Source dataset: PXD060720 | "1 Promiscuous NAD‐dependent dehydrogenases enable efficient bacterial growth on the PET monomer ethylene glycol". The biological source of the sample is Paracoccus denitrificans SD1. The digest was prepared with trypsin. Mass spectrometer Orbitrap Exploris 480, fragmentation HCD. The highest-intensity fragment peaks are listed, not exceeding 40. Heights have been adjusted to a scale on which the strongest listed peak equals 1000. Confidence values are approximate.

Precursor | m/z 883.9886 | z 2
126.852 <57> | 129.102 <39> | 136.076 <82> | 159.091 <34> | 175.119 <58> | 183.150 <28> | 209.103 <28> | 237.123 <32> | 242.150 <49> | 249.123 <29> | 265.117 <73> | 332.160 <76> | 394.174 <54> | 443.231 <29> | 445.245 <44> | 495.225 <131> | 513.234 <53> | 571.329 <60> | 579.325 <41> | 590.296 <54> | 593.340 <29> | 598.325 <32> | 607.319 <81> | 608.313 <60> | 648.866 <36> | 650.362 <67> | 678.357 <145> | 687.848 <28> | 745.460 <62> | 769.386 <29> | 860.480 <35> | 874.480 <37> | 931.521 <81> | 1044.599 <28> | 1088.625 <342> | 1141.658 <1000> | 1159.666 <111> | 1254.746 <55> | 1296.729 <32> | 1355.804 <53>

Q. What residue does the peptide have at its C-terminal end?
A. Arginine, R.

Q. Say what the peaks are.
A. y1 +R 175.119, y7 745.460, y8 +D 860.480, y9 +A 931.521, y10 +I 1044.599, y11 +P 1141.658, y11²⁺ 571.329, y12 +L 1254.746, y13 +T 1355.804, b2 +YT 265.117, b4 +FT 513.234, b3-H2O 394.174, b4-H2O 495.225, b5-H2O 608.313, a2 237.123, int. TF 249.123, Y immonium 136.076

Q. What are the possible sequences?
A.
1) YTFTLPIADATVSLVR (confidence 99%)

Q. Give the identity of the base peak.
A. You are looking at y11 at m/z 1141.658, which corresponds to the last 11 residues (PIADATVSLVR), charge 1+.

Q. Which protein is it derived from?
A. Amino acid ABC transporter substrate-binding protein, PAAT family (Pden_0716, A1AZY4), residues 111 to 126.